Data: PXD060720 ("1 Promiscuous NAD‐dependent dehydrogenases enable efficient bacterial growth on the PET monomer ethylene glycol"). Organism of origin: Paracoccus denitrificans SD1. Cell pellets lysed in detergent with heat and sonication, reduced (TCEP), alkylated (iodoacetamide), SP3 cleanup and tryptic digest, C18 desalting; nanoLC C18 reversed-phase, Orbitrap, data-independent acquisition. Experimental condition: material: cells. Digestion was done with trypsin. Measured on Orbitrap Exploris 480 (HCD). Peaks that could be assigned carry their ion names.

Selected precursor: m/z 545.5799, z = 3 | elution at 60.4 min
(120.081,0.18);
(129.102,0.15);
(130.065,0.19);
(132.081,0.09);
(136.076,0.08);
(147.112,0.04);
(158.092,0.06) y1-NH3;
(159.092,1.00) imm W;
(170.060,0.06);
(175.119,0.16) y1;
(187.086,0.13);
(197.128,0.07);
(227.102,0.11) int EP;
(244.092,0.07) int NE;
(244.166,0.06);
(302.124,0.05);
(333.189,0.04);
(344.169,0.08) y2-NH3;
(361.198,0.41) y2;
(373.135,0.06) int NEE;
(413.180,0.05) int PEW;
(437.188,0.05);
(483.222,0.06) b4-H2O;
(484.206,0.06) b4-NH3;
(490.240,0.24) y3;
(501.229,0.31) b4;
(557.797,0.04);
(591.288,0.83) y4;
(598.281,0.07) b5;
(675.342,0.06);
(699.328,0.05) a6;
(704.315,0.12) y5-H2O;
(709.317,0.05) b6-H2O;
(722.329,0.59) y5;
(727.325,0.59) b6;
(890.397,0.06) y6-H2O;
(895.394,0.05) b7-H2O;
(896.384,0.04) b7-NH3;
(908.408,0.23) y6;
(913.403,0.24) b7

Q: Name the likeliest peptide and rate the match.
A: KNEEPEWMTEWR
Conf.: 99%

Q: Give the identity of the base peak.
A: The ion imm W accounts for m/z 159.092: the immonium ion of tryptophan.

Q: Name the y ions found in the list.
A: y1, y2, y3, y4, y5 and y6.

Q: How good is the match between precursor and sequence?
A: Expected m/z 545.5804; deviation -1.0 ppm.

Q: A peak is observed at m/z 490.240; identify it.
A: The peak at m/z 490.240 comes from y3, that is, the last 3 residues (EWR), charge 1+.